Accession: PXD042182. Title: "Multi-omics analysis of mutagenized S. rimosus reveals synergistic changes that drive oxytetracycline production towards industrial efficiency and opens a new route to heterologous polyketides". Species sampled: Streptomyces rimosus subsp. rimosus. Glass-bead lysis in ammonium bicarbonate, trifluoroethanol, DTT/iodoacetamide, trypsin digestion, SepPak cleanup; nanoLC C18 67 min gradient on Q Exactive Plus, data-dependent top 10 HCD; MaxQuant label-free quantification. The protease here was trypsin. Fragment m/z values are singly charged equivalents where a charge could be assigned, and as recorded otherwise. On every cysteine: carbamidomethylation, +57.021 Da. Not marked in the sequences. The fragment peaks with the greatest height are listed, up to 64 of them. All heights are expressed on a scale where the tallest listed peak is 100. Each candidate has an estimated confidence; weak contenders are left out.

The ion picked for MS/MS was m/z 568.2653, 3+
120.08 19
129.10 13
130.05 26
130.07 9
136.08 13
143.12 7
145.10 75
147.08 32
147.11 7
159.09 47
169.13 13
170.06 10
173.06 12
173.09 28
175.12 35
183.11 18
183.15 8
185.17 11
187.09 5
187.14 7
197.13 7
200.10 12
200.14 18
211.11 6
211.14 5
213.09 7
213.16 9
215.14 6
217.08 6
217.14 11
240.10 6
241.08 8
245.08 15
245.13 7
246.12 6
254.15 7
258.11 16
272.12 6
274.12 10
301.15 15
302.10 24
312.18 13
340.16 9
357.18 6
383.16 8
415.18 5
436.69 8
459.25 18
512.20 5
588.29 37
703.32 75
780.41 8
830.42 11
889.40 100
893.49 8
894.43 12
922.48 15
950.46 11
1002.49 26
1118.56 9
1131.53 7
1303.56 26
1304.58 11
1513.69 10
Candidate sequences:
1. TAQVGDELWDEFHR (confidence 0.99)
Precursor mass error: -0.4 ppm
Bond coverage: 10 of 13
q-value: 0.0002
Source protein: DUF3140 domain-containing protein (SRIMR7_38495, A0ABY3ZE10)
Position in protein: 2-15
Taxon: Streptomyces rimosus
Measured neutral mass: 1701.774 Da
Stretches of unproven order: T1-A2, V4-D6
Interpreted peaks: y1 = 175.12; y2 = 312.18; y3 = 459.25; y4 = 588.29; y5 = 703.32; y6 = 889.40; y7 = 1002.49; y8 = 1131.53; b2 = 173.09; b3 = 301.15; y6-NH3^2+ = 436.69; y12-NH3 = 1513.69; a2 = 145.10; GD internal = 173.06; AQ internal = 200.10; DE-CO internal = 217.08; DE internal = 245.08; VGD internal = 272.12; GDE internal = 302.10; GDEL internal = 415.18; Imm-F = 120.08; Imm-W = 159.09